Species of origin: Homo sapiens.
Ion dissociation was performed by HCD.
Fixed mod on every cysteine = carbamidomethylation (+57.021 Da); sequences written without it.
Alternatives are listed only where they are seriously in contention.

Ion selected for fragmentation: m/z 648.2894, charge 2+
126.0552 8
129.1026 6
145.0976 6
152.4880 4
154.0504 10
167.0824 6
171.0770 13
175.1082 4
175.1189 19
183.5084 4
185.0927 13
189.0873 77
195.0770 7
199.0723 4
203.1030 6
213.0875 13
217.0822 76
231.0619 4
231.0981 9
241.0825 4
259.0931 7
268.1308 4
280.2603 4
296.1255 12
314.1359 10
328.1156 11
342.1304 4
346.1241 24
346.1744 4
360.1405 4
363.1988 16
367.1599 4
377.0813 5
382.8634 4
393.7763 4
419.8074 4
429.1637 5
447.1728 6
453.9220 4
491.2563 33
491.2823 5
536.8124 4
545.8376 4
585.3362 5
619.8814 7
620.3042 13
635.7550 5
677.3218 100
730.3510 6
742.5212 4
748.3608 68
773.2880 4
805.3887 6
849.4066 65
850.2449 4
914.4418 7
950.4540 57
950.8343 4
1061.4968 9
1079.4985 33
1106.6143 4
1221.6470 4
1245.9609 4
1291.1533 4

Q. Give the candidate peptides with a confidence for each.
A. SEETTAGEQSTR
Est. probability: 99%
Other candidates: none in contention

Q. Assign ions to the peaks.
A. 175.11 -> internal TT-CO; 175.12 -> y1; 185.09 -> internal TT-H2O; 189.09 -> a2; 199.07 -> b2-H2O; 203.10 -> internal TT; 213.09 -> internal ET-H2O; 217.08 -> b2; 231.10 -> internal ET; 241.08 -> internal EE-H2O; 259.09 -> internal EE; 328.12 -> b3-H2O; 342.13 -> internal EET-H2O; 346.12 -> b3; 346.17 -> y3-NH3; 360.14 -> internal EET; 363.20 -> y3; 429.16 -> b4-H2O; 447.17 -> b4; 491.26 -> y4; 620.30 -> y5; 677.32 -> y6; 730.35 -> y7-H2O; 748.36 -> y7; 849.41 -> y8; 950.45 -> y9; 1079.50 -> y10